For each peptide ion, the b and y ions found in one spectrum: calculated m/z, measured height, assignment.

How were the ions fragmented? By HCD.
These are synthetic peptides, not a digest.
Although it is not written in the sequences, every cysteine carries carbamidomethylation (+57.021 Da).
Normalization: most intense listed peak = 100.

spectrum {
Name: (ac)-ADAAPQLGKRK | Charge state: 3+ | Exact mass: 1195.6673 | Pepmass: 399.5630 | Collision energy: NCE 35
147.113|2 y1+
229.082|4 b2+
300.119|2 b3+
303.214|5 y2+
365.240|5 y6++
413.767|100 y7++
431.309|2 y3+
449.285|23 y8++
484.804|9 y9++
488.330|34 y4+
542.317|7 y10++
601.414|46 y5+
729.473|27 y6+
826.526|41 y7+
897.563|5 y8+
}

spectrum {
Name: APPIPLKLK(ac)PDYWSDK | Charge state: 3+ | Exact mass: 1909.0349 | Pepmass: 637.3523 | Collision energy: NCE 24
169.097|25 b2+
266.150|4 b3+
379.234|4 b4+
455.701|1 y7++
661.343|2 y10++
698.314|2 y5+
766.411|52 y12++
822.953|5 y13++
871.480|100 y14++
910.394|9 y7+
920.006|1 y15++
1080.500|2 y8+
1193.584|2 y9+
1531.816|1 y12+
}

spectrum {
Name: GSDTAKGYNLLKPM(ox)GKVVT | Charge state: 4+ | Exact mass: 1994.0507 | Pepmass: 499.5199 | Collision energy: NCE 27
120.066|10 y1+
145.061|23 b2+
219.134|6 y2+
260.088|3 b3+
361.135|3 b4+
367.895|2 y10+++
374.207|9 y7++
438.255|6 y8++
479.271|4 y13+++
494.797|27 y9++
521.969|10 y14+++
545.648|27 y15+++
551.339|17 y10++
579.331|53 y16+++
608.360|10 y11++
617.289|1 b7+
617.673|100 y17+++
626.005|10 b18+++
646.684|2 y18+++
650.354|1 y6+
718.403|10 y13++
747.407|14 y7+
780.352|3 b8+
782.450|2 y14++
875.502|2 y8+
894.395|3 b9+
}

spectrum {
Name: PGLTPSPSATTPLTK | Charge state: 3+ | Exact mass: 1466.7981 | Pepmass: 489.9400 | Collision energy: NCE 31
147.113|16 y1+
155.081|25 b2+
229.652|7 y4++
248.160|8 y2+
268.166|41 b3+
280.176|3 y5++
369.213|100 b4+
458.261|14 y9++
458.297|16 y4+
466.266|11 b5+
553.298|73 b6+
559.345|9 y5+
650.351|3 b7+
660.393|17 y6+
731.430|29 y7+
737.383|8 b8+
808.420|6 b9+
818.462|32 y8+
915.515|18 y9+
}

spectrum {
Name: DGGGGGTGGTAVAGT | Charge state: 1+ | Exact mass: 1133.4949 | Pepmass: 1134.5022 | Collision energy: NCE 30
248.124|3 y3+
287.099|9 b4+
344.120|9 b5+
347.193|9 y4+
401.142|19 b6+
418.230|6 y5+
502.189|53 b7+
559.211|25 b8+
576.299|3 y7+
616.232|34 b9+
633.320|9 y8+
717.280|56 b10+
788.317|100 b11+
791.389|3 y10+
887.385|69 b12+
958.422|28 b13+
962.454|3 y13+
1015.444|6 b14+
}

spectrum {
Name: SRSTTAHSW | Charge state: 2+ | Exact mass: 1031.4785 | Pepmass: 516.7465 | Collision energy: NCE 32
205.097|16 y1+
244.140|2 b2+
292.129|31 y2+
371.186|60 b7++
414.702|59 b8++
429.188|7 y3+
500.225|2 y4+
533.268|7 b5+
604.305|100 b6+
741.364|35 b7+
828.396|4 b8+
}

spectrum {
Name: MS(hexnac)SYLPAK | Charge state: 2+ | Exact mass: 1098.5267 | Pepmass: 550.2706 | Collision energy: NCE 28
147.113|5 y1+
218.150|2 y2+
315.203|100 y3+
428.287|11 y4+
591.350|3 y5+
678.382|11 y6+
}

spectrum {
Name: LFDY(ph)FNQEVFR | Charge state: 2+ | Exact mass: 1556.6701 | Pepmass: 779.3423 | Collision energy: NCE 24
175.119|22 y1+
261.160|38 b2+
322.187|54 y2+
376.187|25 b3+
421.256|30 y3+
550.298|35 y4+
591.753|1 y8++
619.216|30 b4+
649.266|39 y9++
678.357|24 y5+
722.800|73 y10++
766.285|16 b5+
792.400|55 y6+
880.328|10 b6+
939.468|54 y7+
1008.386|13 b7+
1137.429|10 b8+
1182.498|29 y8+
1236.497|15 b9+
1297.525|100 y9+
1383.566|5 b10+
1444.593|4 y10+
}

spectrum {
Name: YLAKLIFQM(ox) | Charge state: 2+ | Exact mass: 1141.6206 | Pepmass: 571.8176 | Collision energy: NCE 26
166.053|48 y1+
277.155|39 b2+
294.112|20 y2+
348.192|7 b3+
425.265|1 b7++
441.180|36 y3+
476.287|5 b4+
489.295|4 b8++
490.286|2 y8++
554.264|6 y4+
589.371|14 b5+
667.348|5 y5+
702.455|41 b6+
795.443|12 y6+
849.523|31 b7+
866.480|100 y7+
977.582|31 b8+
979.565|13 y8+
}

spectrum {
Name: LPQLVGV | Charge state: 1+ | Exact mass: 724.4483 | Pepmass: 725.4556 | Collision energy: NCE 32
175.108|3 y2+
211.144|9 b2+
274.176|3 y3+
339.203|100 b3+
387.260|2 y4+
452.287|74 b4+
515.319|3 y5+
551.355|40 b5+
608.377|8 b6+
612.372|18 y6+
}